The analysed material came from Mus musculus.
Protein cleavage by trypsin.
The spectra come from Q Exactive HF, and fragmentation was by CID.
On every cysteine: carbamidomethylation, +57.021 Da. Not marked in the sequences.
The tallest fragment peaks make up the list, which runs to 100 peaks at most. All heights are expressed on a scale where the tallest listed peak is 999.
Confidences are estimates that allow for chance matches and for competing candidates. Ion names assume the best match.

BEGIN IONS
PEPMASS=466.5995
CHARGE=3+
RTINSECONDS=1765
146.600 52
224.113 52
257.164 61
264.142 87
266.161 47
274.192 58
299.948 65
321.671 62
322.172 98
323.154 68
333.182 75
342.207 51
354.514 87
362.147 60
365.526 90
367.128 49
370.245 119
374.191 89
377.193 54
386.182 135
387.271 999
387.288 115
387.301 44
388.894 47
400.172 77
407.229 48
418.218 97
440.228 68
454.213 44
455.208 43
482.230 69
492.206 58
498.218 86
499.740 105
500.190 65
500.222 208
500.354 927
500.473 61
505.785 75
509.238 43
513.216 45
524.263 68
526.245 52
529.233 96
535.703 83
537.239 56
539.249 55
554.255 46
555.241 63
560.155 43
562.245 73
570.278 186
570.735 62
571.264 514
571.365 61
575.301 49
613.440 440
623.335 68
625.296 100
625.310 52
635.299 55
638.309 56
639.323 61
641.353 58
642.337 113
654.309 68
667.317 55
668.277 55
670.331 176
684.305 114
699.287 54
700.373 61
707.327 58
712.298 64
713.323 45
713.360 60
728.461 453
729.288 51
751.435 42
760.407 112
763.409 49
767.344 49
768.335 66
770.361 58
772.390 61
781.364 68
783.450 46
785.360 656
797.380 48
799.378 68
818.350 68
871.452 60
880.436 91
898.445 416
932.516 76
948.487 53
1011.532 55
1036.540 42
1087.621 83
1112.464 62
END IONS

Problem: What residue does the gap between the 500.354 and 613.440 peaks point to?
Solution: With a residue mass of 113.084, leucine or isoleucine (L/I) matches the gap of 113.086.

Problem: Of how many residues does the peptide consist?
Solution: It has 12 residues.

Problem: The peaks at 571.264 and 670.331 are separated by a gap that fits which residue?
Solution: Observed 99.067, residue mass 99.068, matched to valine (V).

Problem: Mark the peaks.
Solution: 274.192 y2+; 387.271 y3+; 500.354 y4+; 613.440 y5+; 728.461 y6+; 386.182 b3+; 500.222 b4+; 571.264 b5+; 670.331 b6+; 785.360 b7+; 898.445 b8+; 1011.532 b9+; 257.164 y2-NH3+; 370.245 y3-NH3+; 767.344 b7-H2O+; 768.335 b7-NH3+; 880.436 b8-H2O+; 642.337 a6+

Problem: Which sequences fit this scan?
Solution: TFHNAVDLIIVR (confident, 99%)

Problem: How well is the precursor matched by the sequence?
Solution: A theoretical m/z of 466.6015 puts the error at -4.3 ppm.

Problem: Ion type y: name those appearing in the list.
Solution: y2, y3, y4, y5 and y6.

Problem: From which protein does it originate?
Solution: Erbin (Erbin, Q80TH2), residues 1387 to 1398.